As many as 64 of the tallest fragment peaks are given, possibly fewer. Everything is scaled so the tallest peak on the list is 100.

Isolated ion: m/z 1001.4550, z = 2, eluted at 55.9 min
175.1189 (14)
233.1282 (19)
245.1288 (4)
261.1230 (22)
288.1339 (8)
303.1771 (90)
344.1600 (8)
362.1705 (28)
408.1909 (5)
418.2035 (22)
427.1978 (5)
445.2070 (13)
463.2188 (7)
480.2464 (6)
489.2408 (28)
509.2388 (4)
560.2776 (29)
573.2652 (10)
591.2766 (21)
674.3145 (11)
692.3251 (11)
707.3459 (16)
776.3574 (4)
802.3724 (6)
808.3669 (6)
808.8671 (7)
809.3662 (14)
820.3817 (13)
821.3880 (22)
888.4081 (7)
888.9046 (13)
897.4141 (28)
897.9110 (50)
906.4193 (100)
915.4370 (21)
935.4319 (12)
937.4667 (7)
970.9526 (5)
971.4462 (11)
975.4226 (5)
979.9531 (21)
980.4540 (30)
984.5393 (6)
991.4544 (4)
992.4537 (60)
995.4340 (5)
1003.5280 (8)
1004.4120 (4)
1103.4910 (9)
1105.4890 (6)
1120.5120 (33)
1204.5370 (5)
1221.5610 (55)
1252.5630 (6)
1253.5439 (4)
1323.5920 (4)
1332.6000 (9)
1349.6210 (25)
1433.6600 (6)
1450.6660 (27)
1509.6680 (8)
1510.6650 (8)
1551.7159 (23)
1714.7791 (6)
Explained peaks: 175.1189 y1 | 233.1282 int(PY-CO) | 261.1230 int(PY) | 288.1339 b2 | 303.1771 y2 | 344.1600 int(PYT-H2O) | 362.1705 int(PYT) | 418.2035 y3 | 463.2188 int(PYTT) | 489.2408 y4 | 560.2776 y5 | 591.2766 int(PYTTQ) | 692.3251 int(PYTTQT) | 707.3459 y6 | 776.3574 y14++ | 821.3880 y7 | 897.4141 y16-H2O++ | 897.9110 y16-NH3++ | 906.4193 y16++ | 935.4319 y8 | 975.4226 y9-NH3 | 992.4537 y9 | 1103.4910 y10-NH3 | 1120.5120 y10 | 1204.5370 y11-NH3 | 1221.5610 y11 | 1332.6000 y12-NH3 | 1349.6210 y12 | 1450.6660 y13 | 1551.7159 y14 | 1714.7791 y15
Call: [+43.0058]-FPYTTQTQGNNFAADQR 85%
Mods: carbamylation on the N-terminus
Monoisotopic mass: 2000.8977 Da
Precursor mass error: -1.1 ppm
Matched intensity: 74%
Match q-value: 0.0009
Protein match: C-phycocyanin alpha subunit (cpcA, Q54715)
Residues: 63-79
Organism: Synechocystis sp.
Order taken from the database: none

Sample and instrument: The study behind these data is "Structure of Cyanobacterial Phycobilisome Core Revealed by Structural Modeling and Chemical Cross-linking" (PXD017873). The material is from Synechocystis sp. PCC 6803 substr. GT-S. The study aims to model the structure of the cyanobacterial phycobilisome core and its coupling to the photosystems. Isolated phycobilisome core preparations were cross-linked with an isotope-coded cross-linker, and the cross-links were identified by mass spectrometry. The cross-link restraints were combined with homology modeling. Recorded for this sample: treatment: BS3 chemical cross-linking. Digestion: trypsin. Mass spectrometer: Q Exactive HF.